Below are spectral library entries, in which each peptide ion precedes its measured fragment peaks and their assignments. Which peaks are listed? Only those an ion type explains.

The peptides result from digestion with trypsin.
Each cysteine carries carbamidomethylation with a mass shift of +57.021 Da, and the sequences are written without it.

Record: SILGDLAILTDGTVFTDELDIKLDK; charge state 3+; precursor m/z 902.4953
120.079 28 [imm(F)]
173.130 100 [a2]
201.123 90 [b2]
262.142 23 [y2]
274.104 28 [int(TDG)]
357.177 72 [int(GDLA)]
375.225 31 [y3]
468.243 44 [b5-H2O]
470.300 23 [int(LDIK)]
486.258 20 [b5]
503.329 78 [y4]
616.394 37 [y5]
670.375 24 [b7]
844.521 21 [y7]
1088.588 33 [y9]
1189.640 44 [y10]
1336.711 62 [y11]
1435.762 21 [y12]
Match confidence: high, 99%